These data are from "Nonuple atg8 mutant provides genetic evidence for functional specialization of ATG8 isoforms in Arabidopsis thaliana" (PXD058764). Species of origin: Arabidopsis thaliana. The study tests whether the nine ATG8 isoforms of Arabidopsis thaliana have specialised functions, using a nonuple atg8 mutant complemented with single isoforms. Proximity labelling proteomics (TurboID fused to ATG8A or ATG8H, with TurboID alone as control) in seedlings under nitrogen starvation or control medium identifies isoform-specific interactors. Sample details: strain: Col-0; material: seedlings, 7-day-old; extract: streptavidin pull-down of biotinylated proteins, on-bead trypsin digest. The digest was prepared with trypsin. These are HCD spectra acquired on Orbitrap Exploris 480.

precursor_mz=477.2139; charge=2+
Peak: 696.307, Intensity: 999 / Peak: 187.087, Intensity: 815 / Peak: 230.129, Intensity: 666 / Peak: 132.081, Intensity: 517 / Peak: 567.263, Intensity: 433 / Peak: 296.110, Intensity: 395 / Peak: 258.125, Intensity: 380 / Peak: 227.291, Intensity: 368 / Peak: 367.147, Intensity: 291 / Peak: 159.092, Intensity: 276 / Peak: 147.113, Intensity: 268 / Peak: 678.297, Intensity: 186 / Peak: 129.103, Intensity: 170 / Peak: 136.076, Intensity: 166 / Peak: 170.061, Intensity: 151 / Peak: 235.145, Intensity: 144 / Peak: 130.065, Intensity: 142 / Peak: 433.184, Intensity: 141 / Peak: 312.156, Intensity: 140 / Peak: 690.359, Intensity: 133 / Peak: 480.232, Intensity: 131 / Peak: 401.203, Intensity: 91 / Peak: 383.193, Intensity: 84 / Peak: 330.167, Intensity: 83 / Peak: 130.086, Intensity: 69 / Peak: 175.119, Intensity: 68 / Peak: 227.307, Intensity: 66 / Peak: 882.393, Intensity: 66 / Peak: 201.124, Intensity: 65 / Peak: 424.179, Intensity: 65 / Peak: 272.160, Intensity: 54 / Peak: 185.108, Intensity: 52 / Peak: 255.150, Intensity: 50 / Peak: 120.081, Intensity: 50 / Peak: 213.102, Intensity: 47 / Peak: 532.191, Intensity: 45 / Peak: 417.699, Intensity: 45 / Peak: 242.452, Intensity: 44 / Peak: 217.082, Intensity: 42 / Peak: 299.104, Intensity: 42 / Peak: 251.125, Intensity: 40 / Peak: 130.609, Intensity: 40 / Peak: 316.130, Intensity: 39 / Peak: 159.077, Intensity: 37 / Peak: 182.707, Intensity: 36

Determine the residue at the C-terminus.
Lysine (K).

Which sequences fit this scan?
AWESLAC(+45.99)K - 0.99

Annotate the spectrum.
129.103  y1-18
130.086  y1-17
147.113  y1
159.092  immonium W
201.124  internal SL
217.082  internal ES
230.129  a2
258.125  b2
272.160  internal SLA
296.110  y2
312.156  internal ESL-18
316.130  internal WE
330.167  internal ESL
367.147  y3
401.203  internal ESLA
433.184  y7-17(2+)
480.232  y4
567.263  y5
678.297  y6-18
696.307  y6
882.393  y7